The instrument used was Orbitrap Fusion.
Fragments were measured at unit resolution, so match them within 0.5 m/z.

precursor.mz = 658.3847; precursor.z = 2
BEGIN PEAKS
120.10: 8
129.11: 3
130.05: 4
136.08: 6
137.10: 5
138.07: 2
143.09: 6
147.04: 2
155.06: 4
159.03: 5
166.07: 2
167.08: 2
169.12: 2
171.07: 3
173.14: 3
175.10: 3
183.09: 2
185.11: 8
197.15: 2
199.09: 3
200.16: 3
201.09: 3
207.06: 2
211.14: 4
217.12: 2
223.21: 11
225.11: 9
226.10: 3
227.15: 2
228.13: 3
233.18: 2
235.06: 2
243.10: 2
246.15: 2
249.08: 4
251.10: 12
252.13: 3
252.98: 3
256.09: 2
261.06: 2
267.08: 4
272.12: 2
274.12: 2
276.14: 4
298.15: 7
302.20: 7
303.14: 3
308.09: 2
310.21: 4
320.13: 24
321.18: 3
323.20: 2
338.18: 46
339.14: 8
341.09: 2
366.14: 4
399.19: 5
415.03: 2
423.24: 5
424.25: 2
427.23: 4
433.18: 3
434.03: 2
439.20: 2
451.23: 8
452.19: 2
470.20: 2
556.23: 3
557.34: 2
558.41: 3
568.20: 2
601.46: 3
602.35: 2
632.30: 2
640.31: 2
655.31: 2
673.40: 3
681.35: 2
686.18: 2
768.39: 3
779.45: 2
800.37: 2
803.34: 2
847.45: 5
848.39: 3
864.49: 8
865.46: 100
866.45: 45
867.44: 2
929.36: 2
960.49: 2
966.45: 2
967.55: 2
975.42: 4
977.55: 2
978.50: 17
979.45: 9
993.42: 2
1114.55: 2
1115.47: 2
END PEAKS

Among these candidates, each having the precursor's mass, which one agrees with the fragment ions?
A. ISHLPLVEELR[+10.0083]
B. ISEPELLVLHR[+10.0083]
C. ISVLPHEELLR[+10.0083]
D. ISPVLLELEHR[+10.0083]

A, peptide ISHLPLVEELR[+10.0083]. The number of matched b and y ions is 15 for A, 7 for B, 7 for C and 8 for D.

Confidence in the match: 0.99
Ion assignments: 865.46 = y7; 338.18 = b3; 866.45 = y7 iso1; 320.13 = b3-H2O; 978.50 = y8; 979.45 = y8 iso1; 451.23 = b4; 185.11 = y1; 298.15 = y2; 423.24 = a4; 847.45 = y7-H2O; 310.21 = a3; 427.23 = y3; 201.09 = b2; 768.39 = y6; 173.14 = a2; 556.23 = y4; 183.09 = b2-H2O; 452.19 = b4 iso1; 655.31 = y5